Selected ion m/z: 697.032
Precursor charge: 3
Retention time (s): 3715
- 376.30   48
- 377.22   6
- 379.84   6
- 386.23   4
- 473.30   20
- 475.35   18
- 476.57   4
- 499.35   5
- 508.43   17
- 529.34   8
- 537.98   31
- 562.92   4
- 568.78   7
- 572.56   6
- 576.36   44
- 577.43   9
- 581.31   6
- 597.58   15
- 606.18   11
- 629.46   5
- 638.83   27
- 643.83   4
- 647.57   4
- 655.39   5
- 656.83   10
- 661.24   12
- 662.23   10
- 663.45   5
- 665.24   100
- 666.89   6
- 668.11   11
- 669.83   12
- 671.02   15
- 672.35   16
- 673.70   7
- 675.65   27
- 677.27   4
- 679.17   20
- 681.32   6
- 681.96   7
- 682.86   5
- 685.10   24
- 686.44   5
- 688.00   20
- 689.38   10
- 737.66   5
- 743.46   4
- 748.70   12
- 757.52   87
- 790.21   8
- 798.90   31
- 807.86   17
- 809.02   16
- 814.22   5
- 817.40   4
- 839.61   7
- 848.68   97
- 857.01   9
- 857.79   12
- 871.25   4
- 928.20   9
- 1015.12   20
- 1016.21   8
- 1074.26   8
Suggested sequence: (tmt)-ENPPM(ox)NSPC(cam)QITVK(tmt) (secure)
Calculated mass: 2088.0749 Da | Matched intensity: 47% | Protein: Ubiquitin carboxyl-terminal hydrolase 16 (USP16, Q9Y5T5) | Residues: 183-196 | Taxon: Homo sapiens | Observed mass: 2088.074 Da | Order not shown by the fragments: E1-N2, P3-M5, P8-Q10
Annotation: 848.68 b13-18^2+; 757.52 b11^2+; 376.30 y1; 576.36 y3; 537.98 y7^2+; 798.90 b12-18^2+; 638.83 y9^2+; 473.30 b2; 475.35 y2; 807.86 b12^2+; 508.43 b7^2+; 689.38 y4; 577.43 y3 isotope; 377.22 y1 isotope; 581.31 y8^2+

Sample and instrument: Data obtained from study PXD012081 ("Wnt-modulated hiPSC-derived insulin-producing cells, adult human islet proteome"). The specimen is from Homo sapiens. Experimental condition: run type: fraction series; material: hiPSC-derived pancreatic endocrine cells and adult pancreatic islets (mixed in TMT pool); extract: basic pH reversed-phase peptide fraction. The digesting enzyme was trypsin. Data were collected with CID fragmentation on Orbitrap Fusion. Fragment tolerance: 0.5 m/z.